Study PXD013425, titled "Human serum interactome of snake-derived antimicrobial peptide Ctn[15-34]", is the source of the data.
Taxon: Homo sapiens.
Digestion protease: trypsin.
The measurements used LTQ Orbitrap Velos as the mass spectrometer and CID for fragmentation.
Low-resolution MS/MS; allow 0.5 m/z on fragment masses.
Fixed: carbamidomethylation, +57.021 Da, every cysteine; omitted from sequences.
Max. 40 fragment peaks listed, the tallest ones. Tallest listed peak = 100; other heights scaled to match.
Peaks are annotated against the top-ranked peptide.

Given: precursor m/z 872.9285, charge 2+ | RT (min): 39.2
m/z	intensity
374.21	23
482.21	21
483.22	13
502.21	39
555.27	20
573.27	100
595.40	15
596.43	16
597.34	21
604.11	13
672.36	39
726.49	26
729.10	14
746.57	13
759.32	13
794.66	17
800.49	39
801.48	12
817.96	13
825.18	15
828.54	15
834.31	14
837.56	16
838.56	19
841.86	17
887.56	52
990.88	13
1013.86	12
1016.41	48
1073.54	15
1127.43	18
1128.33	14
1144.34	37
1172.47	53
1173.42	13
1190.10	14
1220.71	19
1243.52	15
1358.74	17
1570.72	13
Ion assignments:
- 887.56: y8
- 1016.41: y9 +E
- 1172.47: y10 +R
- 573.27: b6
- 729.10: b7 +R
- 1570.72: b15
- 555.27: b6-H2O
- 502.21: y4 or b5
- 1243.52: y11 or b12
- 1173.42: y10 iso1
Sequences that fit:
#1 [+42.0106]-MEGAAAREARGTETPR 0.70
Observed mass: 1743.842 Da